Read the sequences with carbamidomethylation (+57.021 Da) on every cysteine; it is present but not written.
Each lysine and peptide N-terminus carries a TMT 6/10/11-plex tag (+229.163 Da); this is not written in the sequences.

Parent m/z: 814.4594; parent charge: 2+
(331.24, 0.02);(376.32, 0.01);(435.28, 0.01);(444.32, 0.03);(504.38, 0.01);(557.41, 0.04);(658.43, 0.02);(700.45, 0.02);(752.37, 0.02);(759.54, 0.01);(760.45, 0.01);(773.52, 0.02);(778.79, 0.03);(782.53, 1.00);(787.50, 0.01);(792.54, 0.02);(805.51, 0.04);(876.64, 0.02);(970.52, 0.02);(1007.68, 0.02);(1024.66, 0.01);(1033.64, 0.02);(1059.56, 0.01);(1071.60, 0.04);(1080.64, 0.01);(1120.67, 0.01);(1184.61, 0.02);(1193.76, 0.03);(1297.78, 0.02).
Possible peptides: {"TLITFAGM(ox)IPYR": "99%"}
Modifications: oxidation on M8 | Explained intensity: 15% | Bond coverage: 6 of 11 | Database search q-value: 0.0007 | Protein: Nuclear pore complex protein Nup93 (NUP93, Q8N1F7) | Location: 791-802 | Protein's organism: Homo sapiens
Peaks accounted for:
1071.60 → y9+
557.41 → b3+
444.32 → b2+
1193.76 → b9+
1184.61 → y10+
331.24 → b1+
658.43 → b4+
435.28 → y3+
787.50 → b5-H2O+
1080.64 → b8+

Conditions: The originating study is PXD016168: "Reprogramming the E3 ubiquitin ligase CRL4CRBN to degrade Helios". The sample analysed here came from Homo sapiens. Experimental condition: run type: fraction series; strain: Jurkat; material: cells; health: T-cell acute lymphoblastic leukemia cell line; time: 4 hours; tmt channels: vehicle (DMSO) x3, ALV1 1 µM, ALV2 1 µM; fraction: 10. Digestion of the proteins employed trypsin. Peptides were fragmented with CID and the spectra were recorded on Orbitrap Fusion Lumos. The fragment scans are low resolution (about ±0.5 m/z).